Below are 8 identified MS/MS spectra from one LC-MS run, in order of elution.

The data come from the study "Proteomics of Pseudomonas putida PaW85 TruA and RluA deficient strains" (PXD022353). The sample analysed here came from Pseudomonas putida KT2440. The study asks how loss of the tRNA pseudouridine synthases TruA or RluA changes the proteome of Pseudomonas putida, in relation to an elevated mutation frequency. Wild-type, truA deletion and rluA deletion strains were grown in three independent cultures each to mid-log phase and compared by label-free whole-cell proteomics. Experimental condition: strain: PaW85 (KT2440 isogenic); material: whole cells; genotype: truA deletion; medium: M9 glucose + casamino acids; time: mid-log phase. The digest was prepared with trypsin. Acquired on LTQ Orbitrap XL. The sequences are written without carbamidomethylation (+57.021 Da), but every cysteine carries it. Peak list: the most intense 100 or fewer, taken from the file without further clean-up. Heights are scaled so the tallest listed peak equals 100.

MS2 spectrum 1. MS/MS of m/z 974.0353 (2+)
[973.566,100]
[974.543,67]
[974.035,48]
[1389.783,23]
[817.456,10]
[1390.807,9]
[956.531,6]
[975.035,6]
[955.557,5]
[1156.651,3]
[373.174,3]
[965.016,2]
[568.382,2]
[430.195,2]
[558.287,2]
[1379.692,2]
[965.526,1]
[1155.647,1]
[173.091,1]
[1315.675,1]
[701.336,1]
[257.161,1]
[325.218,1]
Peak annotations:
- 568.382: y5
- 1389.783: y13
- 173.091: b2 +TA
- 373.174: b4 +EA
- 430.195: b5 +G
- 558.287: b6 +K
- 1379.692: b14
- 965.016: prec-H2O 2+
- 974.035: prec 2+
- 257.161: int AGK
- 965.526: prec-H2O 2+ isotope
- 974.543: prec 2+ isotope
Top candidate: TAEAGKPAQATPQQPVKPK
Chance of being right: 90%
Chemical formula: C85H143N25O27

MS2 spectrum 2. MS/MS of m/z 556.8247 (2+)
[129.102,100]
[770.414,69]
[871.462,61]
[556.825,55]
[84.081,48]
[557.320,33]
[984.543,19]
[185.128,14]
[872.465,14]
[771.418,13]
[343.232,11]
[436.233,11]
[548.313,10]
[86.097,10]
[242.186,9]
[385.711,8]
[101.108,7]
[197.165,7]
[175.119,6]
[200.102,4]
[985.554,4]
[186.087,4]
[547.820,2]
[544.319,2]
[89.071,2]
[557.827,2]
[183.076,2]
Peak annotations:
- 175.119: y1 +R
- 544.319: y4 +QLQ
- 770.414: y6 +PE
- 385.711: y6 2+
- 871.462: y7 +T
- 436.233: y7 2+
- 984.543: y8 +I
- 242.186: b2 +KI
- 343.232: b3 +T
- 101.108: a1
- 547.820: prec-H2O 2+
- 548.313: prec-NH3 2+
- 556.825: prec 2+
- 84.081: immonium K-NH3
- 86.097: immonium L/I
- 771.418: y6 isotope
- 872.465: y7 isotope
- 985.554: y8 isotope
Top candidate: KITPEQLQR
Chance of being right: 99%
Chemical formula: C48H85N15O15

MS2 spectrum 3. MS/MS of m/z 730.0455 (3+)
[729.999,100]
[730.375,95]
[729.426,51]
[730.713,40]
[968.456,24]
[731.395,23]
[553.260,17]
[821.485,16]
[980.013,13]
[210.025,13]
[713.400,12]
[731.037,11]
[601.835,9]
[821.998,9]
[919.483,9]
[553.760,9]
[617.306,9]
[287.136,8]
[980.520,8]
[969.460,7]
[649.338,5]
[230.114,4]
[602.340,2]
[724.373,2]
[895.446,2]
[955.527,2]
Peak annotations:
- 649.338: y7
- 968.456: y10 +GFD
- 553.260: y11 2+ +H
- 617.306: y12 2+ +K
- 980.013: y19 2+
- 230.114: b2 +TQ
- 287.136: b3 +G
- 955.527: b9
- 601.835: b11-H2O 2+
- 724.373: prec-NH3 3+
- 553.760: y11 2+ isotope
- 602.340: b11-H2O 2+ isotope
- 969.460: y10 isotope
- 980.520: y19 2+ isotope
Top candidate: TQGLKQALDKHGFDAAFGGAR
Chance of being right: 90%
Chemical formula: C96H150N30O29

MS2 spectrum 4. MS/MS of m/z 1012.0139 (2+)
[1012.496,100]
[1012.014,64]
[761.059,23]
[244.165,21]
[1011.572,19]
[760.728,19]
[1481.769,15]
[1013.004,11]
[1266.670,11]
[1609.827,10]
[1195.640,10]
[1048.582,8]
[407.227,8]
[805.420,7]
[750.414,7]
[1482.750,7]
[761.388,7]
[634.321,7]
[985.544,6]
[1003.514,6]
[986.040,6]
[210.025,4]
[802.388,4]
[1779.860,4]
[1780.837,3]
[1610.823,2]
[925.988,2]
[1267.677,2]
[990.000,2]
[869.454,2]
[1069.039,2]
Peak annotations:
- 244.165: y2 +PK
- 407.227: y3 +Y
- 750.414: y6 +SQK
- 1048.582: y9 +AQV
- 1195.640: y10 +F
- 1266.670: y11 +A
- 1481.769: y13 +SQ
- 1609.827: y15 +GA
- 805.420: y15 2+
- 869.454: y16 2+ +Q
- 925.988: y17 2+ +L
- 1779.860: b17
- 1012.014: prec 2+
- 1267.677: y11 isotope
- 1610.823: y15 isotope
Top candidate: GDLQGASQAFAQVSQKYPK
Chance of being right: 99%
Chemical formula: C89H139N25O29

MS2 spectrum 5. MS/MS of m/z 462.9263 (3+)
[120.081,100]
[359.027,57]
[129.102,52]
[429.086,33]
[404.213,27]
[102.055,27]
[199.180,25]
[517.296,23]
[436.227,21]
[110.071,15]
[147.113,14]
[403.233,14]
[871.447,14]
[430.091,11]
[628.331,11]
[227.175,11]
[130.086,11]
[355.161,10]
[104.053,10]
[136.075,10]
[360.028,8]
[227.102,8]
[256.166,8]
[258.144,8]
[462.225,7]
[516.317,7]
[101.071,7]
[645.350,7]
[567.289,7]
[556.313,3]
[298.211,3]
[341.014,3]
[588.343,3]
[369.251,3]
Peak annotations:
- 147.113: y1 +K
- 404.213: y4 +GAE
- 517.296: y5 +L
- 645.350: y6 +Q
- 871.447: y8 +PE
- 436.227: y8 2+
- 227.175: b2 +IL
- 298.211: b3 +A
- 369.251: b4 +A
- 516.317: b5 +F
- 129.102: y1-H2O
- 130.086: y1-NH3
- 258.144: y2-H2O
- 628.331: y6-NH3
- 199.180: a2
- 227.102: int PE
- 256.166: int LAA
- 355.161: int PEQ
- 403.233: int LAAF
- 101.071: immonium Q
- 102.055: immonium E
- 120.081: immonium F
Top candidate: ILAAFPEQLGAEK
Chance of being right: 99%
Chemical formula: C64H103N15O19

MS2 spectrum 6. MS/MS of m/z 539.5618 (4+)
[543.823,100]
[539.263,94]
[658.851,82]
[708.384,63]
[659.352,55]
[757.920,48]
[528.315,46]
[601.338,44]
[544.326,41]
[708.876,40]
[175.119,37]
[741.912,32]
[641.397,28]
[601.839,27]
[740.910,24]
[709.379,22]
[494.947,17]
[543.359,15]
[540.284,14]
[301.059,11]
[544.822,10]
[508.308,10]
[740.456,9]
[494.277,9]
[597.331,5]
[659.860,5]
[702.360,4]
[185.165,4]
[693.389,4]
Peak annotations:
- 175.119: y1 +R
- 508.308: y8 2+
- 543.823: y9 2+ +A
- 601.338: y10 2+ +D
- 658.851: y11 2+ +D
- 708.384: y12 2+ +V
- 757.920: y13 2+ +V
- 528.315: b5
- 641.397: b6 +L
- 740.910: b14-NH3 2+
- 544.326: y9 2+ isotope
- 544.822: y9 2+ 2nd isotope
- 601.839: y10 2+ isotope
- 659.352: y11 2+ isotope
- 659.860: y11 2+ 2nd isotope
Top candidate: SKVNVLVVDDAPFIRDLVR
Chance of being right: 90%
Chemical formula: C97H163N27O28

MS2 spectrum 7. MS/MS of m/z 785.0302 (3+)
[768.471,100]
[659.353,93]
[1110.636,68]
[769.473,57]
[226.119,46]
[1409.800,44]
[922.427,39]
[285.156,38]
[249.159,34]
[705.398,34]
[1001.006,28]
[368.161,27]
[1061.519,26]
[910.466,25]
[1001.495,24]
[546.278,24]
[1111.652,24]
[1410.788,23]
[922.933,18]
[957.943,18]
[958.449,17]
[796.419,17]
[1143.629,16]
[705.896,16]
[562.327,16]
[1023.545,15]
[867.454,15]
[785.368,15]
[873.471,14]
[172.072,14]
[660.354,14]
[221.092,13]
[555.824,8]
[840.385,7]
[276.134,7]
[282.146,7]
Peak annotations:
- 546.278: y4
- 659.353: y5 +L
- 796.419: y6 +H
- 867.454: y7 +A
- 922.427: y14 2+
- 957.943: y15 2+ +A
- 221.092: b2 +YG
- 368.161: b3 +F
- 840.385: y13-NH3 2+
- 276.134: int GFA
- 660.354: y5 isotope
- 922.933: y14 2+ isotope
- 958.449: y15 2+ isotope
Top candidate: YGFAAFQEEWEQAHLWQGR
Chance of being right: 90%
Chemical formula: C110H145N29O30

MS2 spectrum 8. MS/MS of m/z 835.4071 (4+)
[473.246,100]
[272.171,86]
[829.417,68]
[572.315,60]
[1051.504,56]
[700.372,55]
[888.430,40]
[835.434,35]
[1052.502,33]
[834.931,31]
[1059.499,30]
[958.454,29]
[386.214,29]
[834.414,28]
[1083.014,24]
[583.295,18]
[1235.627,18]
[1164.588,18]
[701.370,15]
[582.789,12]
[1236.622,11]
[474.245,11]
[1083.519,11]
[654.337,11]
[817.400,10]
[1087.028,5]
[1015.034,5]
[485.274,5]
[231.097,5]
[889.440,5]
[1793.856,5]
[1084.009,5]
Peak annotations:
- 272.171: y2 +PR
- 386.214: y3 +N
- 473.246: y4 +S
- 572.315: y5 +V
- 700.372: y6 +Q
- 829.417: y7 +E
- 958.454: y8 +E
- 583.295: b6
- 654.337: b7 +A
- 817.400: b8 +Y
- 888.430: b9 +A
- 1051.504: b10 +Y
- 1164.588: b11 +L
- 582.789: b11 2+
- 1235.627: b12 +A
- 1793.856: b17
- 474.245: y4 isotope
- 701.370: y6 isotope
- 889.440: b9 isotope
- 1052.502: b10 isotope
- 1236.622: b12 isotope
Top candidate: FVGHAAAYAYLAMQDAIKDSGLSEEQVSNPR
Chance of being right: 99%
Chemical formula: C146H224N40O48S